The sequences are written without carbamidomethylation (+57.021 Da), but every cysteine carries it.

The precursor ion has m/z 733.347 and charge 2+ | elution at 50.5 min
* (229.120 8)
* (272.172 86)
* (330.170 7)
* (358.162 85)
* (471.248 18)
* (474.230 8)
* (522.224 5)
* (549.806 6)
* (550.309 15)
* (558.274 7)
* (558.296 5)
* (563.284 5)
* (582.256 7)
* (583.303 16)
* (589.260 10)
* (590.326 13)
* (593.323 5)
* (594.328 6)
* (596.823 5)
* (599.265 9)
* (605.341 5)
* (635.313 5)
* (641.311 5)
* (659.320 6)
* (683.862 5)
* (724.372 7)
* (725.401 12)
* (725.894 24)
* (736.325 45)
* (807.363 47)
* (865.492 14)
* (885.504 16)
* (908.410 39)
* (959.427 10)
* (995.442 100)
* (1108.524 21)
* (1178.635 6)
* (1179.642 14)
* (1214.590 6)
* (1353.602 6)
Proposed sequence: LDEISTAFDSDPR
Certainty: confident
Could also be: n/a
Modifications: none; Formula: C62H96N16O25; Calculated monoisotopic mass: 1464.6733 Da; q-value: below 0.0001; Order taken from the database: L1-D2, S10-D11, P12-R13
Assigned peaks:
  995.442 y(9)+
  272.172 y(2)+
  358.162 b(3)+
  807.363 y(7)+
  736.325 y(6)+
  908.410 y(8)+
  1108.524 y(10)+
  471.248 b(4)+
  589.260 y(5)+
  229.120 b(2)+
  474.230 y(4)+
  558.274 b(5)+
  330.170 a(3)+
  659.320 b(6)+
  641.311 b(6)-H2O+

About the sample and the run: The sample originates from Adineta vaga. Experimental condition: material: whole animal soluble protein extract. Cleaved with trypsin. MS/MS acquired on timsTOF Pro.